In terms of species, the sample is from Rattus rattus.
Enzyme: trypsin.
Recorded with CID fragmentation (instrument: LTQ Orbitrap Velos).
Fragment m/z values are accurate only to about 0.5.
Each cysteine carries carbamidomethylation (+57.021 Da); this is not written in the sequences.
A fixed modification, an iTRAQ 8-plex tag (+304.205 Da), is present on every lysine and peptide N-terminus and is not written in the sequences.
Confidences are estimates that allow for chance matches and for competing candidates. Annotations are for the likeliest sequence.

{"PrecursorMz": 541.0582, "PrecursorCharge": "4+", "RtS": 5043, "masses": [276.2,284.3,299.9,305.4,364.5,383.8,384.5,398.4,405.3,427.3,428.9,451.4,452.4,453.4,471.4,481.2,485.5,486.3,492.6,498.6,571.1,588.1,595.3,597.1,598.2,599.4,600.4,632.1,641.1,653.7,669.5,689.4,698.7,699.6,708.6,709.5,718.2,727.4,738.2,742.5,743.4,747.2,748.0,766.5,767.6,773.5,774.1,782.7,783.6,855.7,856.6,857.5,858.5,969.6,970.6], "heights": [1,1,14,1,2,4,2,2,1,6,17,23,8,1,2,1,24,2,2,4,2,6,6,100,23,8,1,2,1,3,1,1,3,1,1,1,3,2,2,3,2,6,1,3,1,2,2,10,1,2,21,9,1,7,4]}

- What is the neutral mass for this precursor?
  M = (m/z − 1.00728) × 4 = 2160.204 Da.

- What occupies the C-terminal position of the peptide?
  It is lysine (K).

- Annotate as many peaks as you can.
  y1 +K (451.4), y2++ +F (299.9), y4 +PA (766.5), y4++ (383.8), y8++ (597.1), y9++ +L (653.7), y10++ +E (718.2), b3 +FFQ (727.4), b4 +E (856.6), b4++ (428.9), b5 +L (969.6), b5++ (485.5), b9++ (698.7), b11++ +PA (782.7), y8-H2O++ (588.1), y4 iso1 (767.6), b4 iso1 (857.5), b5 iso1 (970.6)

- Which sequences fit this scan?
  FFQELPTLDPAFK, 99%

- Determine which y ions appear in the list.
  y1, y2, y4, y8, y9 and y10.